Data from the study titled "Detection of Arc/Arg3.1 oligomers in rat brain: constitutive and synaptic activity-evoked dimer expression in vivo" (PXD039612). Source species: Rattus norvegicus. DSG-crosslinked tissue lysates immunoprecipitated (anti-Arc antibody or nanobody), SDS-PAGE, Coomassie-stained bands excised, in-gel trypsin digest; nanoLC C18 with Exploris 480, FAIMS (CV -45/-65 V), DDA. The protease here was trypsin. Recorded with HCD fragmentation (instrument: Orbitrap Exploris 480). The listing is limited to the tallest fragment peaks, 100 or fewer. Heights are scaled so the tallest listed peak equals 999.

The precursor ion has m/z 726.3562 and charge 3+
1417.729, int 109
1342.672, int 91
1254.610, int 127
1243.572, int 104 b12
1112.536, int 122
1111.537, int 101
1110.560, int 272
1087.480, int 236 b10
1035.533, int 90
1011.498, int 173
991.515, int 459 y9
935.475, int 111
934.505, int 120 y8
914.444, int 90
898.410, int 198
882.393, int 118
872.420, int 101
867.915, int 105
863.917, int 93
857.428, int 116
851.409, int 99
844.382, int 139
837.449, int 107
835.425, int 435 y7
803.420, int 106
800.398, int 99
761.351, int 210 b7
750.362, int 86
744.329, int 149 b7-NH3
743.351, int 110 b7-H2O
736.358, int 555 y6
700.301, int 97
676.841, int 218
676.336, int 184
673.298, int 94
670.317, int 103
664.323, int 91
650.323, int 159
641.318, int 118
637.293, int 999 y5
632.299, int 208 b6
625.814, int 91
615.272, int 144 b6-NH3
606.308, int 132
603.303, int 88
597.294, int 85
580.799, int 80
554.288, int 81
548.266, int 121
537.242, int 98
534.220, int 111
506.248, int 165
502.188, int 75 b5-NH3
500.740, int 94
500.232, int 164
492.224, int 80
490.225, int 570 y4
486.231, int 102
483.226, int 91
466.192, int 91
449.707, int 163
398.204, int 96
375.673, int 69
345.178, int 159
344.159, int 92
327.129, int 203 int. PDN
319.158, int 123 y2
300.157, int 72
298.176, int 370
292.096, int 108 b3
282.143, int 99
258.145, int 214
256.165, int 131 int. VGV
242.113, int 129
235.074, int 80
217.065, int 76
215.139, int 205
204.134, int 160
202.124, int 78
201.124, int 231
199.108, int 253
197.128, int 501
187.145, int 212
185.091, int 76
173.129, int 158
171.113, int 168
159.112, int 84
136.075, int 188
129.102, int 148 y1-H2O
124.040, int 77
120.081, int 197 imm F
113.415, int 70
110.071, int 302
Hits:
1. GM[+15.9949]SLNLEPDNVGVVVFGND[+57.0215]K	uncertain
2. GM[+15.9949]SLNLEPDNVGVVVFGNDK[+57.0215]	outside chance
The site of the modification is ambiguous.